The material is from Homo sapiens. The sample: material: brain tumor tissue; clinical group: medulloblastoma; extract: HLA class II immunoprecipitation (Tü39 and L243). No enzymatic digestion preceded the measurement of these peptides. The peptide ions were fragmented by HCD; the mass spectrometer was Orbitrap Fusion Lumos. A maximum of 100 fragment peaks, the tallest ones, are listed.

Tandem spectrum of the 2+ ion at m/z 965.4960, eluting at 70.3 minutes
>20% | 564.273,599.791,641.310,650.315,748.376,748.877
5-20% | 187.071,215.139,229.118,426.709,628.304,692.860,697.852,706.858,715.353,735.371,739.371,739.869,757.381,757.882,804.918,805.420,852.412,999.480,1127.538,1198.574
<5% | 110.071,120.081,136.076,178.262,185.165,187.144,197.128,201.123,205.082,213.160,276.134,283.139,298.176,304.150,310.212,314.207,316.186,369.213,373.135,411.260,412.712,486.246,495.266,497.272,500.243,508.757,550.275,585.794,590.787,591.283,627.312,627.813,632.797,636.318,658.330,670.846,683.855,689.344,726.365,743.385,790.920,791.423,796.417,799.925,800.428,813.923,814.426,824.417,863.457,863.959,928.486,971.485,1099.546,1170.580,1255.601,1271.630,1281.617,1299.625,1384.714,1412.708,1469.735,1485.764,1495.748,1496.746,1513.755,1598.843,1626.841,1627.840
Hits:
1. (-17.03)-QINRYGHFQATITIVEG | 99%
Modified residues: cyclisation to pyroglutamate on the N-terminus
Monoisotopic mass: 1928.9745 Da
Precursor mass error: +1.5 ppm
Share of listed intensity explained: 85%
Cleavages seen: 13 of 16
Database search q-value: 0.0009
Neutral mass: 1928.977 Da
Order not fixed by the main ion series: Q1-N3, E16-G17
Fragment assignments:
110.071  Imm-H
120.081  Imm-F
136.076  Imm-Y
185.165  internal IV-CO
187.071  y2-H2O
187.144  internal TI-CO
197.128  a2
201.123  internal VE-CO
205.082  y2
213.160  internal IV
215.139  internal TI
229.118  internal VE
276.134  internal FQ
298.176  internal TIT-H2O
304.150  y3
314.207  internal TIV
316.186  internal TIT
495.266  b4
500.243  b8^2+
564.273  b9^2+
590.787  b10-H2O^2+
591.283  b10-NH3^2+
599.791  b10^2+
641.310  b5-NH3
650.315  b11^2+
658.330  b5
697.852  b12-H2O^2+
706.858  b12^2+
715.353  b6
748.376  b13-H2O^2+
748.877  b13-H2O^2+ iso1
757.381  b13^2+
757.882  b13^2+ iso1
796.417  y14^2+
804.918  b14-H2O^2+
805.420  b14-H2O^2+ iso1
813.923  b14^2+
814.426  b14^2+ iso1
824.417  a7
852.412  b7
863.457  b15^2+
863.959  b15^2+ iso1
971.485  a8
999.480  b8
1099.546  a9
1127.538  b9
1170.580  a10
1198.574  b10
1271.630  a11
1281.617  b11-H2O
1299.625  b11
1384.714  a12
1412.708  b12
1485.764  a13
1495.748  b13-H2O
1496.746  b13-H2O iso1
1513.755  b13
1598.843  a14
1626.841  b14
1627.840  b14 iso1